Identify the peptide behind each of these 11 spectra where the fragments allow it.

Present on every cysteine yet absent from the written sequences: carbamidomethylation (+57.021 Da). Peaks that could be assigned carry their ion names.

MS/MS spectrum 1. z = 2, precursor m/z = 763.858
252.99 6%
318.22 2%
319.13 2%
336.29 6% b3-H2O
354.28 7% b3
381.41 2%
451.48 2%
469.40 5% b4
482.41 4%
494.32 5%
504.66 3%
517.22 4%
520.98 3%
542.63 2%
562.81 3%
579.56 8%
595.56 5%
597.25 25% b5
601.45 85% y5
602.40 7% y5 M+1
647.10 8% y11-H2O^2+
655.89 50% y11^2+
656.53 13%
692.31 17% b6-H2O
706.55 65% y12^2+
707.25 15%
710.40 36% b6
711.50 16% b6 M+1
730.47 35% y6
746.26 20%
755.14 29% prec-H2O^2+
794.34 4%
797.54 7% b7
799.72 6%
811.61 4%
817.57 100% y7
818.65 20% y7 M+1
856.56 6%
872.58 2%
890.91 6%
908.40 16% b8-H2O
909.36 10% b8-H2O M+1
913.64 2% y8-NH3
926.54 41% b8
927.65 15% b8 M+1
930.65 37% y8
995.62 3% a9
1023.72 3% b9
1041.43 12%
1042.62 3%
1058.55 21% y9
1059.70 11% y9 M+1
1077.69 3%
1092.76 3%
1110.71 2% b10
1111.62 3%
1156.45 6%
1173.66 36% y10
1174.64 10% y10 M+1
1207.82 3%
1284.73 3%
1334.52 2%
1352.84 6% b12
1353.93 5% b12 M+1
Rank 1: DTHDQLSEPSE[Methyl]VR, 85% / other, 15%
Calculated mass: 1525.7009 Da | Bond coverage: 11 of 12 | Source protein: Plectin (PLEC, Q15149) | Protein positions: 3969-3981 | Neutral mass: 1525.701 Da

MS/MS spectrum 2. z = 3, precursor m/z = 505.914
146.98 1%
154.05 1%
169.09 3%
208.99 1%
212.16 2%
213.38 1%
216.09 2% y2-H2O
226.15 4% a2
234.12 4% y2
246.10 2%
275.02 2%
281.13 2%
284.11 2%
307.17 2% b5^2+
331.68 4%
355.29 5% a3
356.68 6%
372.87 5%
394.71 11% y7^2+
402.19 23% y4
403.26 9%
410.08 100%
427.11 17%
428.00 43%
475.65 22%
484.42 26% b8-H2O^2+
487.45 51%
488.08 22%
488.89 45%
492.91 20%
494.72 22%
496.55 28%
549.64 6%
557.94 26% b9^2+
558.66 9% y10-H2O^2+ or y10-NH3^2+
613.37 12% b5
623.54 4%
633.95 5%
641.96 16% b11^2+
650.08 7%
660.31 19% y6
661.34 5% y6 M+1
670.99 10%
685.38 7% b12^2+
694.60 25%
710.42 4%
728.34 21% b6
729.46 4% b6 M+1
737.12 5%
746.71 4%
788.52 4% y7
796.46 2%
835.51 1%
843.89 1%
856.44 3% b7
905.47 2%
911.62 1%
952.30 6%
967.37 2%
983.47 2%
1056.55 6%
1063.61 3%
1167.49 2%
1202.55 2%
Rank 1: [Delta:H(2)C(2)]-AREETDKEEPASK, 80% / other, 20%
Neutral mass: 1514.720 Da

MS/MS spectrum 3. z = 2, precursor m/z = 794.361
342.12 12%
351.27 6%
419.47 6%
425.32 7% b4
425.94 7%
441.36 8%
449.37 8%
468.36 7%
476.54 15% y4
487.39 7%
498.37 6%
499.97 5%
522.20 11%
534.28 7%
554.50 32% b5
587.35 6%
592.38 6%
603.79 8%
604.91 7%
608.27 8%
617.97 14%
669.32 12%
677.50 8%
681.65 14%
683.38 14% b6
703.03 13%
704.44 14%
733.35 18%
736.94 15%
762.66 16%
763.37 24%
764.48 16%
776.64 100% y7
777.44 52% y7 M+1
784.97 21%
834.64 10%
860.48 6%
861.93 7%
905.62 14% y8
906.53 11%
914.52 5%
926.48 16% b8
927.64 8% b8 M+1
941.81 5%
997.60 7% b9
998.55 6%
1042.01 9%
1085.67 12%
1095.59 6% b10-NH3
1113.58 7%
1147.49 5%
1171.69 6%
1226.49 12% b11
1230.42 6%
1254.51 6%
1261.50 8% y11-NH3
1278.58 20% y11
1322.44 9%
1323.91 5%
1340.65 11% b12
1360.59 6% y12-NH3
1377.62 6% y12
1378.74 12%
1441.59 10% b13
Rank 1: [Delta:H(2)C(2)]-LAVDEEENADNNTK, 90%
Calculated mass: 1586.7060 Da | Bond coverage: 12 of 13 | Source protein: Transferrin receptor protein 1 (TFRC, P02786) | Protein positions: 40-53 | Neutral mass: 1586.707 Da

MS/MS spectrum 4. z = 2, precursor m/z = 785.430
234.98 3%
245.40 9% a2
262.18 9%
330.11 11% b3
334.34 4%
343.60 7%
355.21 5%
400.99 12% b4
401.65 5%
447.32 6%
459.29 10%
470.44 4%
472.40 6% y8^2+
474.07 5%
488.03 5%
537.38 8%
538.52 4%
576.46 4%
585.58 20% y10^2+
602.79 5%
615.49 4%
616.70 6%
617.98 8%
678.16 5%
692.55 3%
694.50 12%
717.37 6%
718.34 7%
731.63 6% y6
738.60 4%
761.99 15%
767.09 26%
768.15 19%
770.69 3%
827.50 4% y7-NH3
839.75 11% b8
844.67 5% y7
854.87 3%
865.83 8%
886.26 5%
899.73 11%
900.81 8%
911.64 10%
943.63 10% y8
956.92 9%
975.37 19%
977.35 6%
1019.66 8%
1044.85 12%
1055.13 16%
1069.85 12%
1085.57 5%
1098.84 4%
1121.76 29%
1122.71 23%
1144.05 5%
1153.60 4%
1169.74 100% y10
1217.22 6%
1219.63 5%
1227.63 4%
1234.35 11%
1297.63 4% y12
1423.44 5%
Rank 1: [Delta:H(2)C(2)]-VFGAPEVLENLEVK, 90%
Calculated mass: 1568.8450 Da | Bond coverage: 6 of 13 | Source protein: Nuclear pore membrane glycoprotein 210 (NUP210, Q8TEM1) | Protein positions: 1711-1724 | Neutral mass: 1568.845 Da

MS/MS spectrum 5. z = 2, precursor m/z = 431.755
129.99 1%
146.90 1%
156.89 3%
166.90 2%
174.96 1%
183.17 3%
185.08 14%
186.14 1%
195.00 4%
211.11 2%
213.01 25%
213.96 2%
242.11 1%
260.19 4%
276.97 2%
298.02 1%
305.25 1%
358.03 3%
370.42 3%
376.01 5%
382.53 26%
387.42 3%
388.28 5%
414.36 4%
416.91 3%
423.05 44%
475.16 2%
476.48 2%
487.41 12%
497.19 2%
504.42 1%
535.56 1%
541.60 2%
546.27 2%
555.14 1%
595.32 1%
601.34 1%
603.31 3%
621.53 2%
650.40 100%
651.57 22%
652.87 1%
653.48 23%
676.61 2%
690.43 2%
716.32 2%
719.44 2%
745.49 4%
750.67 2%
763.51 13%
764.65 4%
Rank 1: unidentified
Neutral mass: 861.495 Da

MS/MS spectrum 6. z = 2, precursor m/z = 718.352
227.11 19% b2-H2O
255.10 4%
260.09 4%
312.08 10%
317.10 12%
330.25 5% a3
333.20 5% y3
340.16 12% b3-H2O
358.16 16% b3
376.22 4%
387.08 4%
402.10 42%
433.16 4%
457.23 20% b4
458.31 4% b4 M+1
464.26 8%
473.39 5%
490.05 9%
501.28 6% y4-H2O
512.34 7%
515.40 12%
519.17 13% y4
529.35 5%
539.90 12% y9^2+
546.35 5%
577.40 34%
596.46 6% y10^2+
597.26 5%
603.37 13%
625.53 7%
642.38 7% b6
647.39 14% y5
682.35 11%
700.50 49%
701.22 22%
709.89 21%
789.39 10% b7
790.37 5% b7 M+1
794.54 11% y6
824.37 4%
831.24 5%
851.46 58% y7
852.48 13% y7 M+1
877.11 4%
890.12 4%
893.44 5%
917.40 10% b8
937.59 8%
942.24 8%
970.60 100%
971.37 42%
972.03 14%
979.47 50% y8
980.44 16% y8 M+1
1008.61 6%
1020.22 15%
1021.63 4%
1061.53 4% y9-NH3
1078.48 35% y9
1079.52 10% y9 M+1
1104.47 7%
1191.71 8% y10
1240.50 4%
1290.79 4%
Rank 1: [Acetyl]-DSIVQGFQWGTR, 80% / other, 20%
Neutral mass: 1434.689 Da

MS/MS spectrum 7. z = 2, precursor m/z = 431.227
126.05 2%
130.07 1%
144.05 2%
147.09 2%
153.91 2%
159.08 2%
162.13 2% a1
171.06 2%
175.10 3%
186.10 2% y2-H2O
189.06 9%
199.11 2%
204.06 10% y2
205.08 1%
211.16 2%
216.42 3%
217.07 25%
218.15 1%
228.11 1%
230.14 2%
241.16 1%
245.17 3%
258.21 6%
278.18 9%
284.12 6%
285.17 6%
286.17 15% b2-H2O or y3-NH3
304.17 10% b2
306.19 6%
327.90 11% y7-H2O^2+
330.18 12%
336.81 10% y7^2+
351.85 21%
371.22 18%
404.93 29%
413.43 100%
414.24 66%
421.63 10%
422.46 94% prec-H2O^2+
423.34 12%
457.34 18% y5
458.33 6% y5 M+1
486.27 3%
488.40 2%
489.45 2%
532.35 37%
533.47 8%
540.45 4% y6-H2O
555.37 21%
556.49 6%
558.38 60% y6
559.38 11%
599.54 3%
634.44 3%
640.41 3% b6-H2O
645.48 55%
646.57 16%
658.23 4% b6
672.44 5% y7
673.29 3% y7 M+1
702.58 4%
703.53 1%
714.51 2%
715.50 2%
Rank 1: [Acetyl]-FNTGPVGK, 90%
Calculated mass: 860.4392 Da | Bond coverage: 4 of 7 | Source protein: Pre-mRNA-processing-splicing factor 8 (PRPF8, Q6P2Q9) | Protein positions: 616-623 | Neutral mass: 860.439 Da

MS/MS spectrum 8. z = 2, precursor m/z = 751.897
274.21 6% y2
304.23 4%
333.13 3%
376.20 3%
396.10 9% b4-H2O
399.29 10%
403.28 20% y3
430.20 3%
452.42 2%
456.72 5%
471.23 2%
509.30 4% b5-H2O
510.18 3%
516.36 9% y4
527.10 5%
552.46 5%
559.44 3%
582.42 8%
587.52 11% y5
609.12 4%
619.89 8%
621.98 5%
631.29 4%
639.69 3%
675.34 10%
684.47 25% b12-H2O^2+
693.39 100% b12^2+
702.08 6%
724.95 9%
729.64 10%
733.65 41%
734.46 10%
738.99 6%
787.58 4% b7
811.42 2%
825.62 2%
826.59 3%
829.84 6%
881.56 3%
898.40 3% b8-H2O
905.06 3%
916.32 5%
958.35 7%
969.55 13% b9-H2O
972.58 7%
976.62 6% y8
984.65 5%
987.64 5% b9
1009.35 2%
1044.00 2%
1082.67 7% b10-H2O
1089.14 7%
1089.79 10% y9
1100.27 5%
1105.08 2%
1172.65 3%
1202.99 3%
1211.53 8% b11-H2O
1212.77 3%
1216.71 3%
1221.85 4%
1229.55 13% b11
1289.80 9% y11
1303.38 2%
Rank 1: [Acetyl]-GNSIIM[Oxidation]LEALERV, 80% / other, 20%
Neutral mass: 1501.779 Da

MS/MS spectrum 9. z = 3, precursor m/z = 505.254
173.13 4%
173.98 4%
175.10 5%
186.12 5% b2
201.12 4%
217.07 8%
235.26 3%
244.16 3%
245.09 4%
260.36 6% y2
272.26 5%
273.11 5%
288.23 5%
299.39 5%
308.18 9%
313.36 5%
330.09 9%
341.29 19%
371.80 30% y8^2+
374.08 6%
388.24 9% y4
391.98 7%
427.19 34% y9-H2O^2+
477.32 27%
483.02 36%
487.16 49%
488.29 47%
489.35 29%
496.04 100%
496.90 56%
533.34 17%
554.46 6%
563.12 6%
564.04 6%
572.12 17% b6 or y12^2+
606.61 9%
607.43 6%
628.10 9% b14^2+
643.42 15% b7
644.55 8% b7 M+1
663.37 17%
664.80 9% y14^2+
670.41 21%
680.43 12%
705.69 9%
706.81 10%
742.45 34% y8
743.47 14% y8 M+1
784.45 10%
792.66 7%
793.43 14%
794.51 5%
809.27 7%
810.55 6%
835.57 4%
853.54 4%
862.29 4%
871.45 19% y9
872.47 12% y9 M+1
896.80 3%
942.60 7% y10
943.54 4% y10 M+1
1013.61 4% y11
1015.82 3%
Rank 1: GKDAEAAEATAE[Dehydrated]GALK, 45% / GKDAEAAEAT[Dehydrated]AEGALK, 30% / GKDAEAAE[Dehydrated]ATAEGALK, 10% / other, 15%
The fragments leave the site open.
Source protein: Nuclear receptor corepressor 2 (NCOR2, Q9Y618) | Protein positions: 877-892 | Neutral mass: 1512.740 Da

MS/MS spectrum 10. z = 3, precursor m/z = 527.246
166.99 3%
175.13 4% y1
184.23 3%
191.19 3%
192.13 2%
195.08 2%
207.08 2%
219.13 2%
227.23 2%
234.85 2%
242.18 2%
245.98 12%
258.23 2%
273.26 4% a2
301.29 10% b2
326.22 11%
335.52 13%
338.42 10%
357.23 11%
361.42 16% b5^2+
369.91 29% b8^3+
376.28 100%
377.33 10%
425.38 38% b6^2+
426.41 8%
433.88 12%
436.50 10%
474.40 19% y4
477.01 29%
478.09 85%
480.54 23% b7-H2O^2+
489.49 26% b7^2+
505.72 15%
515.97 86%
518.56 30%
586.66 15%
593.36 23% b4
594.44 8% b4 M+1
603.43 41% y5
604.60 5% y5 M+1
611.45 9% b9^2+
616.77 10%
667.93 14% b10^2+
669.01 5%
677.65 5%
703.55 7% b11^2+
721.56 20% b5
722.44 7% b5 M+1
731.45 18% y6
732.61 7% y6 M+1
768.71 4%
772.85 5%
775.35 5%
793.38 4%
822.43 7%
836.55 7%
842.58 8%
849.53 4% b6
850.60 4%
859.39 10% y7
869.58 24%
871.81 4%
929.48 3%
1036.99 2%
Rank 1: [Delta:H(2)C(2)]-HHYEQQQEDLAR, 85% / other, 15%
Calculated mass: 1578.7175 Da | Bond coverage: 9 of 11 | Neutral mass: 1578.716 Da

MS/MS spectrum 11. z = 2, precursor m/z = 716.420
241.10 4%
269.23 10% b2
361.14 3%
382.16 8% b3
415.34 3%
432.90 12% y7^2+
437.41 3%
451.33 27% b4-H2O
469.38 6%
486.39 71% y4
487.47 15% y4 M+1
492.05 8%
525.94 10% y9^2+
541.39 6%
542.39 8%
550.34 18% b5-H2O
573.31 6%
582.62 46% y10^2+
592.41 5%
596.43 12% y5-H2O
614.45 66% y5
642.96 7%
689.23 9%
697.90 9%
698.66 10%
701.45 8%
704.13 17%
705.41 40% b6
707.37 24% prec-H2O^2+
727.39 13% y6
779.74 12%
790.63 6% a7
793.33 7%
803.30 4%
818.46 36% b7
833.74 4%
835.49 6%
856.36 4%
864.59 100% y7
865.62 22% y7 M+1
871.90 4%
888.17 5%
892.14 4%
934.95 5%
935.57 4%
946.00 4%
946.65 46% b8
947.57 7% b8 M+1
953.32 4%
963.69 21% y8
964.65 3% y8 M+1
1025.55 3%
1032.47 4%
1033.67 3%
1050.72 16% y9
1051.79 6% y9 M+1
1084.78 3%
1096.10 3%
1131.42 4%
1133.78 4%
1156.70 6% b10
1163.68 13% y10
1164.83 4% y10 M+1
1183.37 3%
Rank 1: [Delta:H(2)C(2)]-LELSVHLQPITR, 90%
Calculated mass: 1430.8245 Da | Bond coverage: 8 of 11 | Source protein: U5 small nuclear ribonucleoprotein 200 kDa helicase (SNRNP200, O75643) | Protein positions: 1184-1195 | Neutral mass: 1430.825 Da

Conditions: The sample was sourced from Homo sapiens. Enzyme: trypsin. Low-resolution MS/MS; allow 0.5 m/z on fragment masses.